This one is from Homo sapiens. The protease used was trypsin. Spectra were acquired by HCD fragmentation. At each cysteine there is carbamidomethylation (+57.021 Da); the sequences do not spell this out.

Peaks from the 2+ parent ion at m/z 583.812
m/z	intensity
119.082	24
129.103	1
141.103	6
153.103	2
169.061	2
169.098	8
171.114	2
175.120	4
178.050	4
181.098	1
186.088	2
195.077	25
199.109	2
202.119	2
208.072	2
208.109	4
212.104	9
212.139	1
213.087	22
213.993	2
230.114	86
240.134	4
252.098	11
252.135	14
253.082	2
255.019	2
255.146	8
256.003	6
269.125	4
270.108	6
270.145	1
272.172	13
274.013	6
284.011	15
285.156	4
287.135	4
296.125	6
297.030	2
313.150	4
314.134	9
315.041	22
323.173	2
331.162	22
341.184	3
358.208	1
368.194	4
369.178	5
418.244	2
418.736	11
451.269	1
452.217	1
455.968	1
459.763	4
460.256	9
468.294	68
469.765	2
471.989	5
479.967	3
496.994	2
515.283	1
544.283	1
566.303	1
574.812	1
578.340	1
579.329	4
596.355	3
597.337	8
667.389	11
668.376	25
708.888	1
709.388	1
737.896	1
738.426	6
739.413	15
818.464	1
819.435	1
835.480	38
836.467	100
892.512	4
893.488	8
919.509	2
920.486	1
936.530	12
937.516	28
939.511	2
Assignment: TQTPAAQ[Deamidated]PVPR
P(correct): 0.99
Modified residues: deamidation on Q7
Peak assignments: y1 = 175.120, y2 = 272.172, y4 = 468.294, y5 = 597.337, y6 = 668.376, y7 = 739.413, y8 = 836.467, y8^2+ = 418.736, y9 = 937.516, b2 = 230.114, b3 = 331.162, y2-NH3 = 255.146, y4-NH3 = 451.269, y8-NH3 = 819.435, y9-H2O = 919.509, y9-NH3 = 920.486, y9-H2O^2+ = 460.256, b2-H2O = 212.104, b2-NH3 = 213.087, b3-H2O = 313.150, b3-NH3 = 314.134, a2 = 202.119, precursor-H2O^2+ = 574.812, PA-CO internal = 141.103, PA internal = 169.098, TP-CO internal = 171.114, TP-H2O internal = 181.098, TP internal = 199.109, PAA internal = 240.134, TPA-H2O internal = 252.135, TPA internal = 270.145, TPAA internal = 341.184, PAAQ[Deamidated] internal = 369.178